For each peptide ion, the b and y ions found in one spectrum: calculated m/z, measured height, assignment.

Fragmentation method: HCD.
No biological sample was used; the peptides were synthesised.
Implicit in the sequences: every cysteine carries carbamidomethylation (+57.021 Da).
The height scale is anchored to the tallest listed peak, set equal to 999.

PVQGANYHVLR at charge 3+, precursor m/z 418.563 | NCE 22
175.1190 51 <y1>
197.1284 426 <b2>
262.6688 87 <y4(2+)>
288.2030 84 <y2>
325.1870 130 <b3>
344.2005 55 <y5(2+)>
382.2085 14 <b4>
387.2714 187 <y3>
401.2219 60 <y6(2+)>
434.2090 81 <b8(2+)>
436.7405 47 <y7(2+)>
453.2456 17 <b5>
465.2512 514 <y8(2+)>
483.7432 38 <b9(2+)>
524.3303 142 <y4>
529.2805 999 <y9(2+)>
567.2885 53 <b6>
578.8147 502 <y10(2+)>
687.3937 50 <y5>
730.3519 34 <b7>
801.4366 34 <y6>
929.4952 91 <y8>

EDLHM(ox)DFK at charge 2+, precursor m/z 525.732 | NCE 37
147.1128 470 <y1>
245.0768 213 <b2>
294.1812 999 <y2>
347.1549 77 <y5(2+)>
403.6969 41 <y6(2+)>
409.2082 87 <y3>
461.2104 19 <y7(2+)>
495.2198 123 <b4>
556.2436 170 <y4>
642.2552 26 <b5>
693.3025 283 <y5>
757.2821 69 <b6>
806.3865 32 <y6>

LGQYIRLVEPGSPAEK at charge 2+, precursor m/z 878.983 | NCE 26
147.1128 96 <y1>
276.1554 106 <y2>
299.1714 27 <b3>
444.2453 412 <y4>
531.2773 30 <y5>
648.3695 30 <y12(2+)>
657.3643 26 <b12(2+)>
685.3515 799 <y7>
729.9012 22 <y13(2+)>
805.9305 80 <b15(2+)>
814.3941 148 <y8>
844.5040 26 <b7>
913.4625 25 <y9>
943.5724 232 <b8>
1026.5466 30 <y10>
1072.6150 999 <b9>
1182.6477 37 <y11>
1226.6892 26 <b11>
1295.7318 30 <y12>
1313.7212 313 <b12>
1481.8110 63 <b14>
1610.8536 64 <b15>

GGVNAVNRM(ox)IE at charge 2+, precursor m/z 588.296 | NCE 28
115.0502 16 <b2>
148.0604 240 <y1>
214.1186 509 <b3>
261.1445 234 <y2>
328.1616 234 <b4>
384.7092 142 <b8(2+)>
399.1987 455 <b5>
408.1799 41 <y3>
424.7184 25 <y7(2+)>
458.2269 490 <b9(2+)>
481.7398 197 <y8(2+)>
498.2671 135 <b6>
514.7689 116 <b10(2+)>
531.2740 86 <y9(2+)>
559.7848 6 <y10(2+)>
564.2810 206 <y4>
612.3100 20 <b7>
678.3239 999 <y5>
768.4111 84 <b8>
777.3923 910 <y6>
848.4294 509 <y7>
915.4465 257 <b9>
962.4724 490 <y8>
1028.5305 74 <b10>